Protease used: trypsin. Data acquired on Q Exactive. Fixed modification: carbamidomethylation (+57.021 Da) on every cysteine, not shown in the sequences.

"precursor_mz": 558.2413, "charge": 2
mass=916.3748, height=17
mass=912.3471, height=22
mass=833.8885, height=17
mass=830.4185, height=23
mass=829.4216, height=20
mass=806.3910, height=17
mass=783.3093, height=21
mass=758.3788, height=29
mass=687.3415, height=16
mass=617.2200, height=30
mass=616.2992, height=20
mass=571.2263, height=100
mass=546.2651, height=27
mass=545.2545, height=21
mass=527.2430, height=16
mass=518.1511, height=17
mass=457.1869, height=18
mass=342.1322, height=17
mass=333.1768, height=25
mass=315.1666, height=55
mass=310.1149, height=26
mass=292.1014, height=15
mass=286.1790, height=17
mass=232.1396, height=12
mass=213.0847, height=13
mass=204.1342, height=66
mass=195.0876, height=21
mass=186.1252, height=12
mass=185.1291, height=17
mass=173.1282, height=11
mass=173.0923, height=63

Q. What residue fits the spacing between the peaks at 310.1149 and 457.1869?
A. A gap of 147.0720 fits phenylalanine (F), residue mass 147.0684.

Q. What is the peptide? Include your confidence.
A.
1) HGDFNPDEGK, firm

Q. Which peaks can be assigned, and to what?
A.
| m/z | ion |
|---|---|
| 186.13 | y2-H2O |
| 195.09 | b2 |
| 204.13 | y2 |
| 213.08 | internal PD |
| 292.10 | b3-H2O |
| 310.11 | b3 |
| 315.17 | y3-H2O |
| 333.18 | y3 |
| 342.13 | internal PDE |
| 457.19 | b4 |
| 527.24 | y5-H2O |
| 545.25 | y5 |
| 571.23 | b5 |
| 783.31 | b7 |
| 912.35 | b8 |

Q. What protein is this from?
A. Retropepsin-like aspartic endopeptidase domain-containing protein (PA1768, Q9I2X1), residues 100 to 109.

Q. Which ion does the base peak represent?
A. For m/z 571.2263, the assignment is b5: the first 5 residues (HGDFN), charge 1+.

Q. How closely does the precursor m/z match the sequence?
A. Taking 558.2413 as the calculated m/z, the error equals +0.1 ppm.

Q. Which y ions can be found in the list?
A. y2, y3 and y5.